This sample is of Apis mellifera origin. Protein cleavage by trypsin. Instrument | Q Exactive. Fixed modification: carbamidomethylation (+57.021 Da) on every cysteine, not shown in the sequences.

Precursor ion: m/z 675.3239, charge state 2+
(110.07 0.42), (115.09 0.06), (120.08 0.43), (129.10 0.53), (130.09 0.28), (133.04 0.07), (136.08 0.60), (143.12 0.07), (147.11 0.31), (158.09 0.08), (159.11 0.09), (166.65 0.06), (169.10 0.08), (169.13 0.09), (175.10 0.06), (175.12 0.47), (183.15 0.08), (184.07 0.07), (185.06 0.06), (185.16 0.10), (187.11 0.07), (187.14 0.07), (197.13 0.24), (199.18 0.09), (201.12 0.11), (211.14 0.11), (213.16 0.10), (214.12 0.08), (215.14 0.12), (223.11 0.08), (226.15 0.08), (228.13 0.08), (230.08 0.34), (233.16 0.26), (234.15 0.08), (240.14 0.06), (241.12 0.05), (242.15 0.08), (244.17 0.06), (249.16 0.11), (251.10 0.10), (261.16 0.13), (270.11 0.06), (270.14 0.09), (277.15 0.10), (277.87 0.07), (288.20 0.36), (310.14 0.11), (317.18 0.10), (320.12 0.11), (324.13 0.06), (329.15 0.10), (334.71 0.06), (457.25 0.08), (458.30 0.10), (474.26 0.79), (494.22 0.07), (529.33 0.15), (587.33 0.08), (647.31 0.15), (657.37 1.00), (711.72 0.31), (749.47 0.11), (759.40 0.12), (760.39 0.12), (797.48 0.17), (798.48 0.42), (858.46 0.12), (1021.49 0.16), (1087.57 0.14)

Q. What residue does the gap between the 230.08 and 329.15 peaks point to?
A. The distance between the peaks is 99.07, which fits the residue mass of valine (V), 99.07.

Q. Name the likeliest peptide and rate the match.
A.
1. NDVNFLSYYSK (99%)

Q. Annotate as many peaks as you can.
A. 147.11 [y1] | 234.15 [y2] | 647.31 [y5] | 760.39 [y6] | 1021.49 [y8] | 230.08 [b2] | 329.15 [b3] | 129.10 [y1-H2O] | 130.09 [y1-NH3] | 120.08 [imm F] | 136.08 [imm Y]

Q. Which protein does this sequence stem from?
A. Uncharacterized protein LOC113218812 isoform X1 (LOC113218812, A0A7M7L734), residues 294 to 304.